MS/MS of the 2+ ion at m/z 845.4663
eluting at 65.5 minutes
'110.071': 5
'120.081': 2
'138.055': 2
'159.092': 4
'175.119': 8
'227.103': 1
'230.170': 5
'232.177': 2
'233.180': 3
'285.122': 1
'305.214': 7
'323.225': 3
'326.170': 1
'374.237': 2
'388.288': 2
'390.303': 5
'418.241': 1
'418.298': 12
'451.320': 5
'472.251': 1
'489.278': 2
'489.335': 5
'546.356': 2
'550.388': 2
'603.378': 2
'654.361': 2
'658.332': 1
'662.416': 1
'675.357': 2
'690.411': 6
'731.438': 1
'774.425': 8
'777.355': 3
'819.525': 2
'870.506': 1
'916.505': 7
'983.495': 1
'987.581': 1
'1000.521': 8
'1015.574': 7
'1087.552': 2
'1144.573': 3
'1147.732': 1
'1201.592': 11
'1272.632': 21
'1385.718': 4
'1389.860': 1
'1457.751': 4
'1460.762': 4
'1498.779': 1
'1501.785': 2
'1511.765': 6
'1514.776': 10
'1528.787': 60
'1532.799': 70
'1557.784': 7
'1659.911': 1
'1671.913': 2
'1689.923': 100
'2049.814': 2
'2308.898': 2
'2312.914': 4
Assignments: 175.119 is y1 +R | 418.241 is y4 +GSV | 489.278 is y5 +A | 675.357 is y6 +W | 774.425 is y7 +V | 1000.521 is y9 +PE | 1087.552 is y10 +S | 1144.573 is y11 +G | 1201.592 is y12 +G | 1272.632 is y13 +A | 418.298 is b1 +[TMTpro]-L | 489.335 is b2 +A | 546.356 is b3 +G | 603.378 is b4 +G | 690.411 is b5 +S | 916.505 is b7 +PE | 1015.574 is b8 +V | 472.251 is y5-NH3 | 658.332 is y6-NH3 | 983.495 is y9-NH3 | 390.303 is a1 | 662.416 is a5 | 987.581 is a8 | 1689.923 is precursor | 326.170 is internal-PEV | 159.092 is imm. W | 305.214 is whole tag
Top candidate: [TMTpro]-LAGGSPEVWAGSVR
Confidence in the match: secure, 99%
Chemical formula: C69[13C]7H121N19[15N]2O22 | Calculated mass: 1688.9171 Da | Precursor error: +0.6 ppm | Intensity explained: 50% | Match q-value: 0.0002 | Neutral mass: 1688.918 Da

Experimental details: Taxon: Rattus norvegicus. Sample details: material: hippocampus; time: aged (70 weeks old at start); tmt mix: ethanol gavage and water gavage rats; fraction: 17. Proteolytic enzyme: trypsin. Instrument | Q Exactive HF.